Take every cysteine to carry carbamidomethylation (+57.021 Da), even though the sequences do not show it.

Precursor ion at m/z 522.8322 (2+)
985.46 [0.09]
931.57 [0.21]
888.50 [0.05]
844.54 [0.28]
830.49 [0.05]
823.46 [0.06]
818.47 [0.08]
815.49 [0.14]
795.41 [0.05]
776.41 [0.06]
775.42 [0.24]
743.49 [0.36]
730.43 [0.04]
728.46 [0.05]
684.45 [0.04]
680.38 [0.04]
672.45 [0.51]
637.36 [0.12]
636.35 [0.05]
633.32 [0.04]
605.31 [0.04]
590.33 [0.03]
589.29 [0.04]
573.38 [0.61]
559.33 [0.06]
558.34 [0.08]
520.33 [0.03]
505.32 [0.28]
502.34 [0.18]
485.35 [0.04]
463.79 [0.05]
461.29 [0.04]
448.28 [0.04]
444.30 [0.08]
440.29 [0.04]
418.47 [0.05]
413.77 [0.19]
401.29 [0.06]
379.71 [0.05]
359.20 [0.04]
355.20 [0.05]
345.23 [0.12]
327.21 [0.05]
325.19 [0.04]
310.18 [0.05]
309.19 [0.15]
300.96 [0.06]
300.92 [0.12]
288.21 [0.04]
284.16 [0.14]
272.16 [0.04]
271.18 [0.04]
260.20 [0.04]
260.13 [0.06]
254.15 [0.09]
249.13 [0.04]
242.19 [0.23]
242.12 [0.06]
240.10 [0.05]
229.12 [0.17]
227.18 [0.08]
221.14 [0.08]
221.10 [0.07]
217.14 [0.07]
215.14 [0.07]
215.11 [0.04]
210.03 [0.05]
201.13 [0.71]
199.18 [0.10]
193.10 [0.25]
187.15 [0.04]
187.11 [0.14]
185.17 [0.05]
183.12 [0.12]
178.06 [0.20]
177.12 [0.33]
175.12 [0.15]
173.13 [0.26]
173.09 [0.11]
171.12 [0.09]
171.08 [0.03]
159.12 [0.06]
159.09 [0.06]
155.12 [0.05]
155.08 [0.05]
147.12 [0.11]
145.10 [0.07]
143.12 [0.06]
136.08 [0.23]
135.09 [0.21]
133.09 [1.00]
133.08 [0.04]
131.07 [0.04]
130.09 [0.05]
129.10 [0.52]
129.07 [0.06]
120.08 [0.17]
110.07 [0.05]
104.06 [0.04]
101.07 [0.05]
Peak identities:
* 175.12 = y1 +R
* 288.21 = y2 +L
* 401.29 = y3 +I
* 502.34 = y4 +T
* 573.38 = y5 +A
* 672.45 = y6 +V
* 743.49 = y7 +A
* 844.54 = y8 +T
* 931.57 = y9 +S
* 201.13 = b2 +LS
* 271.18 = y2-NH3
* 413.77 = y8-H2O(2+)
* 183.12 = b2-H2O
* 284.16 = b3-H2O
* 355.20 = b4-H2O
* 173.13 = a2
* 242.12 = internal STA-H2O
* 254.15 = internal TAV-H2O
* 260.13 = internal STA
* 272.16 = internal TAV
* 359.20 = internal STAV
Shortlist:
1. LSTAVATILR	high
Mods: none; Formula: C46H85N13O14; Precursor mass error: +15.3 ppm; Intensity explained: 35%; Cleavages seen: 9 of 9; Protein's organism: Carnobacterium divergens; Neutral mass: 1043.650 Da; Order taken from the database: none

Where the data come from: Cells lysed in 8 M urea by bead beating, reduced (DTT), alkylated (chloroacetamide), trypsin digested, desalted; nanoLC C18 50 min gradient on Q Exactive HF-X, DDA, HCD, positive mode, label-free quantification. Sample conditions: material: bacterial cells; medium: meat simulation medium; time: exponential growth phase. The enzyme used for digestion was trypsin. The spectra come from Q Exactive HF-X, and fragmentation was by HCD.